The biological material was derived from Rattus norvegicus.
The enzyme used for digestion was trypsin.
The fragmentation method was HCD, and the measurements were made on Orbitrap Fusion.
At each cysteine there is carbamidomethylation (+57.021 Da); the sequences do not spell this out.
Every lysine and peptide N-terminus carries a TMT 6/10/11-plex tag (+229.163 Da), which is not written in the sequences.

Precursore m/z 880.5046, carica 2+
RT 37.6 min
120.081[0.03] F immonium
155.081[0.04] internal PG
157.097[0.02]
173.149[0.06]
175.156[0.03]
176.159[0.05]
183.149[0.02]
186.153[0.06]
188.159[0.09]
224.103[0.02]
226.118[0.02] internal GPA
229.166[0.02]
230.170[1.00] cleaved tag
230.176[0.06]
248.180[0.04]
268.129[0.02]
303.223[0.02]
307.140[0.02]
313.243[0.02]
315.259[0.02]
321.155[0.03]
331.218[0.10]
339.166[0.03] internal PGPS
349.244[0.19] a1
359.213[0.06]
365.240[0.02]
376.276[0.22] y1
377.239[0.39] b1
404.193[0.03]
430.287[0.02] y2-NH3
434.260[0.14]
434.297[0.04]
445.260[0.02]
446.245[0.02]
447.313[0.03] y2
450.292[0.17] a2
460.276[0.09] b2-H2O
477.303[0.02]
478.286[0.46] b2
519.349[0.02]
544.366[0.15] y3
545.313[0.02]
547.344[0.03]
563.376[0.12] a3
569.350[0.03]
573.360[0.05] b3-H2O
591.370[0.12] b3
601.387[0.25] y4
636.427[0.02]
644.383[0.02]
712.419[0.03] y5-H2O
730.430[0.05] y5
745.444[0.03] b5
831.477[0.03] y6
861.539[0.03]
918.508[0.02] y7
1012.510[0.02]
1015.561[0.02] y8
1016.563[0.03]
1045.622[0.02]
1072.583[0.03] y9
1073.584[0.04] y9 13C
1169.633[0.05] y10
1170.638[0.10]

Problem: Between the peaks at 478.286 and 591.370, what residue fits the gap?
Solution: It works out to 113.084, which fits leucine or isoleucine (L/I) (residue mass 113.084).

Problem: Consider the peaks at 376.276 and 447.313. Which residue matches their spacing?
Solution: The gap comes to 71.037. The residue that fits is alanine (A), residue mass 71.037.

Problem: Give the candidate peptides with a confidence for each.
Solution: FTLPGPSTEGPAK
Confidence in the match: 0.99

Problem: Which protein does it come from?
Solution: Protein rogdi homolog (Rogdi, Q4V7D2), residues 45 to 57; the same sequence is also encoded elsewhere (other genes: 1).